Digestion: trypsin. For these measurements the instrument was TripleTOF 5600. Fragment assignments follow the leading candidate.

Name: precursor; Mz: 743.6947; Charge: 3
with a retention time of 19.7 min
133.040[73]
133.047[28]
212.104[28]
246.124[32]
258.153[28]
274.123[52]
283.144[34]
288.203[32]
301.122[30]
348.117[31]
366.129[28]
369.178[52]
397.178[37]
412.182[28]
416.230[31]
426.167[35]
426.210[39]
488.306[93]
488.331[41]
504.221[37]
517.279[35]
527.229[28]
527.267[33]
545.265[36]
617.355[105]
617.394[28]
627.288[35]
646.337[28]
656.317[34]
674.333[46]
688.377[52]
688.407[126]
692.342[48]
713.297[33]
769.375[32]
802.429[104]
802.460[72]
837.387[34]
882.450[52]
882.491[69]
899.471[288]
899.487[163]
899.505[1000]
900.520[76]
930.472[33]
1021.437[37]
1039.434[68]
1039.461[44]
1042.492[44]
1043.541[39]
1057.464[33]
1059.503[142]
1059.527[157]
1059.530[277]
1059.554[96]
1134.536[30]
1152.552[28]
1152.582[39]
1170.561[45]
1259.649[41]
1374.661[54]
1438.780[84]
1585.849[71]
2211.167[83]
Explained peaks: 899.487 = y8, 1059.527 = y9, 688.407 = y6, 617.355 = y5, 802.429 = y7, 1374.661 = y12, 692.342 = b6, 674.333 = b6-H2O, 1170.561 = b10, 1039.461 = b9-H2O, 1042.492 = y9-NH3, 1259.649 = y11, 426.210 = b4-H2O, 545.265 = b5, 517.279 = a5, 426.167 = internal FYD, 837.387 = b7-H2O, 527.267 = b5-H2O, 1057.464 = b9, 288.203 = y2, 769.375 = y13^2+, 348.117 = internal YDS-H2O, 1152.552 = b10-H2O, 366.129 = internal YDS, 412.182 = internal PNAE
Putative peptide: GLSWTFYDSIC[+57.0215]PNAESIIR
Assignment confidence: high, 99%
Modified residues: carbamidomethylation on C11
Theoretical neutral mass: 2228.0572 Da
Share of listed intensity explained: 29%
Precursor neutral mass: 2228.062 Da